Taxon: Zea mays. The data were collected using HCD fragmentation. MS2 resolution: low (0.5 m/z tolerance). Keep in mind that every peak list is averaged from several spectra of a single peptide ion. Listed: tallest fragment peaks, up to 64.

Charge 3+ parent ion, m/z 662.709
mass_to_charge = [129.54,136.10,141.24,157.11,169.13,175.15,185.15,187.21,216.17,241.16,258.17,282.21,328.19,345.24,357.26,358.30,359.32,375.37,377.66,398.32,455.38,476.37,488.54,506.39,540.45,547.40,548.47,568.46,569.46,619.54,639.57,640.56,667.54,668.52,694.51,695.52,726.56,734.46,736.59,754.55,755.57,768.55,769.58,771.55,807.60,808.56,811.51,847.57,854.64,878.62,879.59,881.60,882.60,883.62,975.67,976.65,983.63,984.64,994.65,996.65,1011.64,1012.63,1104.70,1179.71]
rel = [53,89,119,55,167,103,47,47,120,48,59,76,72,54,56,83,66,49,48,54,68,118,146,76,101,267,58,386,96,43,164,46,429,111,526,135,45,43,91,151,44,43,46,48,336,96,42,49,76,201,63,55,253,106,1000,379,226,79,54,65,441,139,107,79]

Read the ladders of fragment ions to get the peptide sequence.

For precursor m/z 662.709 and charge 3+: neutral mass 1985.105 Da.

y ions, from the C-terminus, starting at water plus a proton (19.018):
y1 175.15: +156.13 = R
y3 375.37: +200.22 = a gap consistent with A + E, or C + P, or L/I + S, or T + V
y4 476.37: +101.00 = T
y5 547.40: +71.03 = A
y6 694.51: +147.11 = F
y7 807.60: +113.09 = L/I
y8 878.62: +71.02 = A
y9 975.67: +97.05 = P
y10 1104.70: +129.03 = E
Intact peptide (MH+) less the final y ion: 881.41 = residues not identified by this step

b fragments, read from the N-terminus, starting with one proton (1.007):
b? 398.32: +397.31 = residues not identified by this step
b? 455.38: +57.06 = G
b? 568.46: +113.08 = L/I
b? 667.54: +99.08 = V
b? 754.55: +87.01 = S
b? 882.60: +128.05 = K/Q
b? 1011.64: +129.04 = E
b? 1179.71: +168.07 = a gap consistent with A + P

What the steps support is <gap 397.31>GLVS(K/Q)EPALFAT<gap 200.22>R; they leave the rest open. Each L may be isoleucine.

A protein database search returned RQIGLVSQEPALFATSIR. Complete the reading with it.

- RQI: calculated 397.244, observed 397.31
- SI: calculated 200.116, observed 200.22
The peptide's calculated mass is 1985.106 Da.

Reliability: 99%
Annotated peaks: 157.11 y1-H2O; 175.15 y1; 357.26 y3-H2O; 358.30 y3-NH3; 375.37 y3; 398.32 b3; 455.38 b4; 476.37 y4; 488.54 y9(2+); 506.39 b9(2+); 540.45 a5; 547.40 y5; 548.47 y5+i; 568.46 b5; 569.46 b5+i; 639.57 a6; 667.54 b6; 668.52 b6+i; 694.51 y6; 695.52 y6+i; 726.56 a7; 736.59 b7-H2O; 754.55 b7; 755.57 b7+i; 807.60 y7; 808.56 y7+i; 854.64 a8; 878.62 y8; 879.59 y8+i; 882.60 b8; 883.62 b8+i; 975.67 y9; 976.65 y9+i; 994.65 b9-NH3; 1011.64 b9; 1012.63 b9+i; 1104.70 y10; 1179.71 b11